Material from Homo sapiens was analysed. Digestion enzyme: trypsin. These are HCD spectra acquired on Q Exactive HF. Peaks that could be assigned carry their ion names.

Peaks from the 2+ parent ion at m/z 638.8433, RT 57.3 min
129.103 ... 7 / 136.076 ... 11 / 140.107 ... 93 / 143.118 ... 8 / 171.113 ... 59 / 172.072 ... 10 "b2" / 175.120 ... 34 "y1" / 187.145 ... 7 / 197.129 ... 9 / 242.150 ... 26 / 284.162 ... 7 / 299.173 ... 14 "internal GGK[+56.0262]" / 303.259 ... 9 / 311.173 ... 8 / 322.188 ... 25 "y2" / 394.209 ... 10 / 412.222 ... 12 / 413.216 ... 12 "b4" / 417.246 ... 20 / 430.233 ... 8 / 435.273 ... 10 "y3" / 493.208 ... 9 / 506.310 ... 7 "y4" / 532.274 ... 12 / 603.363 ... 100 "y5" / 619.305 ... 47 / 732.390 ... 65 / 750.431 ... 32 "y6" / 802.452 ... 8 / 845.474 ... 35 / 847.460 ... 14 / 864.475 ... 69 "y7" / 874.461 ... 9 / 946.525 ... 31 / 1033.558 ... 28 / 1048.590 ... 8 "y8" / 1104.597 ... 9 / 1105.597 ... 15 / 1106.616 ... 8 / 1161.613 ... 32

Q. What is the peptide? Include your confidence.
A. NGGK[+56.0262]NFPAIFR
Match confidence: 90%

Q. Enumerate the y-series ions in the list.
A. y1, y2, y3, y4, y5, y6, y7 and y8.

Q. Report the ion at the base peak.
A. The ion at m/z 603.363 is y5, corresponding to the last 5 residues (PAIFR), charge 1+.

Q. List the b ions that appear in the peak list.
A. b2 and b4.

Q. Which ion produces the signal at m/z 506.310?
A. m/z 506.310, ion y4, the last 4 residues (AIFR), charge 1+.